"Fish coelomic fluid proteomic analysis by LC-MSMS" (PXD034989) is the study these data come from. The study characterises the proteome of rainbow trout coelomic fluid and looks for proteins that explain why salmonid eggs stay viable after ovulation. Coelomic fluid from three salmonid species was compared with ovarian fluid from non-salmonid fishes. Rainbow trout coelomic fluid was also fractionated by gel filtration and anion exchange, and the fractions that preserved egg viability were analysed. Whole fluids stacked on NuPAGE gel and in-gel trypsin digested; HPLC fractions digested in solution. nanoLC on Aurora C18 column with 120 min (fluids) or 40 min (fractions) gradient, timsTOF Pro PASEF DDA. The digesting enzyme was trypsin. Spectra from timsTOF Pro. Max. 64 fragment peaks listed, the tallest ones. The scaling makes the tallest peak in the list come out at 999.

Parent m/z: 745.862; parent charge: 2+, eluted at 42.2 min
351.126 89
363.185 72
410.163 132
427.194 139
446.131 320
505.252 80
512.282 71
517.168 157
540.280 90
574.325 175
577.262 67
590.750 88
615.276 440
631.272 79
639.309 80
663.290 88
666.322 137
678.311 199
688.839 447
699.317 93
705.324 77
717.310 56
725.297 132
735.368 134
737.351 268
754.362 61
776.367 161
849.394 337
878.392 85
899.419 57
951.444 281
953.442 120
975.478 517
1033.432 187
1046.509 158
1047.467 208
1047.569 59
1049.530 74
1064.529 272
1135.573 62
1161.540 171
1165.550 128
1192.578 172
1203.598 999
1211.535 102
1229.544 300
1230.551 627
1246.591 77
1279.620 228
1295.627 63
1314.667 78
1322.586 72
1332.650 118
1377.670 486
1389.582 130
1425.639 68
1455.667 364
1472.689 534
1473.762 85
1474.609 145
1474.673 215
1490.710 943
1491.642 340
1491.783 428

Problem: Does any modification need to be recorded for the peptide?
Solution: Yes. Reportable: carbamidomethylation on C9.

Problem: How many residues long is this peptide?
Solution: Peptide length = 14 residues.

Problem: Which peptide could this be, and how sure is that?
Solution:
1) NPSGALTDC[+57.0215]IVTDK (secure, 99%)

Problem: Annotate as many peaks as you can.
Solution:
mz,ion
363.185,y3
410.163,b5-NH3
427.194,b5
512.282,a6
540.280,b6
688.839,y13++
735.368,y6
737.351,precursor-NH3++
951.444,y8
1046.509,y9-H2O
1064.529,y9
1135.573,y10
1192.578,y11
1279.620,y12
1490.710,precursor